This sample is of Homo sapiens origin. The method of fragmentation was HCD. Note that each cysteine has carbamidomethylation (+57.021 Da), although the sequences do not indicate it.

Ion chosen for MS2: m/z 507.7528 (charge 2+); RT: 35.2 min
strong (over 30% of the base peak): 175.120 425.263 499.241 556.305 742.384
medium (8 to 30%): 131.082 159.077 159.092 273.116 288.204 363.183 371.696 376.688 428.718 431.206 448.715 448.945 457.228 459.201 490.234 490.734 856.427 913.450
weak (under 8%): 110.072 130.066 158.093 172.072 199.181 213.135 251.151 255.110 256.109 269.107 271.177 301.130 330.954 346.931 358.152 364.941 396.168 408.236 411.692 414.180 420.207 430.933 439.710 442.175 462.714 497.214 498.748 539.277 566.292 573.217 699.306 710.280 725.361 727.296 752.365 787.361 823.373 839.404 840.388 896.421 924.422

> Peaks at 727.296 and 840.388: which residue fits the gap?
The two peaks differ by 113.092; this matches leucine or isoleucine (L/I), residue mass 113.084.

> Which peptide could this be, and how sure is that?
TGNWMHIR
Certainty: very high

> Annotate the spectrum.
175.120: y1, 288.204: y2, 425.263: y3, 556.305: y4, 742.384: y5, 371.696: y5²⁺, 856.427: y6, 428.718: y6²⁺, 913.450: y7, 457.228: y7²⁺, 159.077: b2, 459.201: b4, 727.296: b6, 840.388: b7, 158.093: y1-NH3, 271.177: y2-NH3, 408.236: y3-NH3, 539.277: y4-NH3, 725.361: y5-NH3, 363.183: y5-NH3²⁺, 839.404: y6-NH3, 420.207: y6-NH3²⁺, 896.421: y7-NH3, 448.715: y7-NH3²⁺, 255.110: b3-H2O, 442.175: b4-NH3, 573.217: b5-NH3, 710.280: b6-NH3, 411.692: b7-H2O²⁺, 131.082: a2, 431.206: a4, 699.306: a6, 498.748: prec-H2O²⁺, 499.241: prec-NH3²⁺, 172.072: int(GN), 251.151: int(HI), 269.107: int(MH), 301.130: int(NW), 358.152: int(GNW), 110.072: H immonium, 159.092: W immonium

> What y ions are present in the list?
y1, y2, y3, y4, y5, y6 and y7.

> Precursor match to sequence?
Theoretical m/z 507.7505; mass error +4.5 ppm.